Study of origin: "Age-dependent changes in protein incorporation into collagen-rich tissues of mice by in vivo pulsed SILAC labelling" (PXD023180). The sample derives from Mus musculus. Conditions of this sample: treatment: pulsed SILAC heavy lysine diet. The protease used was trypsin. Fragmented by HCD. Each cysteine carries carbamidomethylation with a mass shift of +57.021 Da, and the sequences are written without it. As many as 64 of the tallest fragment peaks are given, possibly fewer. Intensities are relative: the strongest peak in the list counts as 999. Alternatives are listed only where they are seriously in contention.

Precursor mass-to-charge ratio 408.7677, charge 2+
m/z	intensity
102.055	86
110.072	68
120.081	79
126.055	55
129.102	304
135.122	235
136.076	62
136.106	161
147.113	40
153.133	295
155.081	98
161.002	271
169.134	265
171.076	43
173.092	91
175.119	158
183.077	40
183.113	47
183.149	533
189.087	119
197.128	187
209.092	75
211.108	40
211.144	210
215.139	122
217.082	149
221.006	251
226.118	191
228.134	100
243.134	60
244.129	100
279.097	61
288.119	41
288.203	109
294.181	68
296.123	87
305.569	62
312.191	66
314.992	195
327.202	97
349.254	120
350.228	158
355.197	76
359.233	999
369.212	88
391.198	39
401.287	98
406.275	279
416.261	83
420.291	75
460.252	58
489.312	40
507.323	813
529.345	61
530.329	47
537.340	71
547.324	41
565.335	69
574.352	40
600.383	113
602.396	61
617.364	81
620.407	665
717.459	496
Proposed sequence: VPLTGPVK[Label:13C(6)]
Estimated confidence: very high
Close rivals: none found
Formula: C32[13C]6H67N9O10
Calculated mass: 815.5212 Da
Matched intensity: 62%
Bonds covered: 7 of 7
Source protein: Sarcoplasmic/endoplasmic reticulum calcium ATPase 1 (Atp2a1, Q8R429)
Protein positions: 535-542
Taxon: Mus musculus
Marked peaks: y7 2+ = 359.233, y5 = 507.323, y6 = 620.407, internal PL-CO = 183.149, y7 = 717.459, y1 = 153.133, y4 = 406.275, a2 = 169.134, y1-H2O = 135.122, internal PL = 211.144, b2 = 197.128, y1-NH3 = 136.106, y7-H2O 2+ = 350.228, internal LT = 215.139, y3 = 349.254, internal GP = 155.081, internal PLTG = 369.212, internal TGPV = 355.197, a6 = 537.340, b6 = 565.335, internal PLT-H2O = 294.181, internal PLT = 312.191, y6-H2O = 602.396, b6-H2O = 547.324, y5-H2O = 489.312